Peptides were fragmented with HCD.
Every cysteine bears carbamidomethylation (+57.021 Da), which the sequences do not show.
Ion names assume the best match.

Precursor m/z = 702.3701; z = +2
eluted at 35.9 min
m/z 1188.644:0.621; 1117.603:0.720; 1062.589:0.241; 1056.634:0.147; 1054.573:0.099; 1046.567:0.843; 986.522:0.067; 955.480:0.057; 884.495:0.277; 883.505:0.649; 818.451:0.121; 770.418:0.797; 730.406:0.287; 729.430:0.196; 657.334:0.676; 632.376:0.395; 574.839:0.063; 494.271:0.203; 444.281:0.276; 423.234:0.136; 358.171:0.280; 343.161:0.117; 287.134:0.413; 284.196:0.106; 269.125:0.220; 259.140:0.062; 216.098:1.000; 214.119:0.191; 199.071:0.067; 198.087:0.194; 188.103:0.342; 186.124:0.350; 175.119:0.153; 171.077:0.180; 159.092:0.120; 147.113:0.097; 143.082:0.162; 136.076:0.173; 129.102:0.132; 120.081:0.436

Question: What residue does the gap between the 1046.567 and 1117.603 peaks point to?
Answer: Subtraction gives 71.036, which matches the residue mass of alanine (A) (71.037).

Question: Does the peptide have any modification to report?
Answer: Nope.

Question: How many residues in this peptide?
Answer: 12 amino acid residues.

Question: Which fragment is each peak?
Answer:
ion	m/z
y_1	175.119
y_3	423.234
y_4	494.271
y_5	657.334
y_6	770.418
y_7	883.505
y_8	1046.567
y_9	1117.603
y_10	1188.644
b_2	216.098
b_3	287.134
b_4	358.171
b_2-H2O	198.087
b_2-NH3	199.071
b_3-H2O	269.125
a_2	188.103
a_3	259.140
int AA	143.082
imm(F)	120.081
imm(Y)	136.076

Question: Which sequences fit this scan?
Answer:
* NTAAYLLYAFTR: 99%